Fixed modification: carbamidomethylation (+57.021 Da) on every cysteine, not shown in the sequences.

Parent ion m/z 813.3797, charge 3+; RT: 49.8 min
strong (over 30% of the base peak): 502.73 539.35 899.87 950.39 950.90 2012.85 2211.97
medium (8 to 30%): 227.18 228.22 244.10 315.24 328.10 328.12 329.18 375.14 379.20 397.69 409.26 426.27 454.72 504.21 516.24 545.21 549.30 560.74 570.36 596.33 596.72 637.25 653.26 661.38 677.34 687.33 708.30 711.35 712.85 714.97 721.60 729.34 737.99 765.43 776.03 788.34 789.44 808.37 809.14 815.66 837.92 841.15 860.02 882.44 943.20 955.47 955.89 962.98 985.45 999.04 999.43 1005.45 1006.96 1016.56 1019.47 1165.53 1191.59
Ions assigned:
950.90	y16^2 13C
2012.85	y17
899.87	y15^2
950.39	y16^2
502.73	y8^2
2211.97	y19
539.35	b5
426.27	b4
677.34	y5
737.99	y19^3
1191.59	b11
Match: ILAQLTGTDFMQDPDDENMKR
Probability: 90%
Mods: none
Monoisotopic mass: 2437.1254 Da
Precursor error: -3.3 ppm
Intensity explained: 40%
Bond coverage: 7 of 20
Measured neutral mass: 2437.117 Da
Stretches of unproven order: A3-Q4, G7-M11, Q12-D13, P14-D16, E17-R21

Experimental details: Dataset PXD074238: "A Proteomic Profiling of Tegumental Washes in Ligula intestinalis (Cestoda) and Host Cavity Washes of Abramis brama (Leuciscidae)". Proteins were subjected to digestion with trypsin. Instrument of acquisition: timsTOF Pro.